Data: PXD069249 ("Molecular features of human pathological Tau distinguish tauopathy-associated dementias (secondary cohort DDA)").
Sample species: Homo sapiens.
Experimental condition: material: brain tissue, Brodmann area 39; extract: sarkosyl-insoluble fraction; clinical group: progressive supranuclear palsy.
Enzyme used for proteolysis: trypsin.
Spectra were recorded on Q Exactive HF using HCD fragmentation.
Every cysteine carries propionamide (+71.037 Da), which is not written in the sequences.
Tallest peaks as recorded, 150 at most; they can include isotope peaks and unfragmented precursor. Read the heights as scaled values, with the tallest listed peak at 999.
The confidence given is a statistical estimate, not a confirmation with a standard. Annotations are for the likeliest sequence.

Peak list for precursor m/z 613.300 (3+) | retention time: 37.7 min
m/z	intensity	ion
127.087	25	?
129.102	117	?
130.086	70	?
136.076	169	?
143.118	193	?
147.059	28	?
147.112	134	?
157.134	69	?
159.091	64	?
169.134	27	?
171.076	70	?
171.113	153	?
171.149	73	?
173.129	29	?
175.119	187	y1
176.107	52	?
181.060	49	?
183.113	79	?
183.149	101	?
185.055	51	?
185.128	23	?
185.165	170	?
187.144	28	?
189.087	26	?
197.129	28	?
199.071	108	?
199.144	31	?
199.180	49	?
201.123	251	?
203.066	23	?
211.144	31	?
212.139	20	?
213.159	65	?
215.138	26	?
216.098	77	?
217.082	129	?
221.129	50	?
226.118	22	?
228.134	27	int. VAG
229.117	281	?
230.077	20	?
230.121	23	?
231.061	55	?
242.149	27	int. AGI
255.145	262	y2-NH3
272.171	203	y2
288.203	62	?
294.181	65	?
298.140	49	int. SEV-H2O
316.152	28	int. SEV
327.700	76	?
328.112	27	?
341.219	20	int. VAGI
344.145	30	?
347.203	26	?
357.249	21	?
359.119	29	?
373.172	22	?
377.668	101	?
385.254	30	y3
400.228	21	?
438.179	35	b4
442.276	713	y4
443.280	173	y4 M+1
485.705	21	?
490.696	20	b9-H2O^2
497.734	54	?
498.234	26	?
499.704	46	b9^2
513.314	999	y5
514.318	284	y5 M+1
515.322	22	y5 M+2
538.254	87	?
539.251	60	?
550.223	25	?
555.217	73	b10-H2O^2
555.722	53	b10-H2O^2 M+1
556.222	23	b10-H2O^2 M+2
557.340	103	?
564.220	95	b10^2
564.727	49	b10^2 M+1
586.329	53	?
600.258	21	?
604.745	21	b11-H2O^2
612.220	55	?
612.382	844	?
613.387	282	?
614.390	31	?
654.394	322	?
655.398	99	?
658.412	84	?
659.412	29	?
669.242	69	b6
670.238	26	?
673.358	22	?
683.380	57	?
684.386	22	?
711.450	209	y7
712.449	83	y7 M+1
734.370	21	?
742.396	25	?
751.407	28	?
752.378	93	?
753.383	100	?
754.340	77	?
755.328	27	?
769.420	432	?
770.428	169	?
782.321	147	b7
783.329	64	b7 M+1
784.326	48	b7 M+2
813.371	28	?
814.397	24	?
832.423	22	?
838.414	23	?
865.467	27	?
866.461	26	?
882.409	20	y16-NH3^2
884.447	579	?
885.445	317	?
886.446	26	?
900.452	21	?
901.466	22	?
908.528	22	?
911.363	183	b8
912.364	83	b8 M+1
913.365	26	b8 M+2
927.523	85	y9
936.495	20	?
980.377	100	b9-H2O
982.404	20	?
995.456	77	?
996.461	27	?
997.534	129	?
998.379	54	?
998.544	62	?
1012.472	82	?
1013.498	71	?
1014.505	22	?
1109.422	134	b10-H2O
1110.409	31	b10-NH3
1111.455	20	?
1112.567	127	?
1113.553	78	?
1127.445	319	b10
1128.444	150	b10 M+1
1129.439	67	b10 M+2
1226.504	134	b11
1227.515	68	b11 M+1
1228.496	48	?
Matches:
1. GQDHCGIESEVVAGIPR, 99%
PTMs: only the fixed ones | Theoretical neutral mass: 1836.8788 Da | Bonds covered: 12 of 16 | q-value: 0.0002 | Observed mass: 1836.878 Da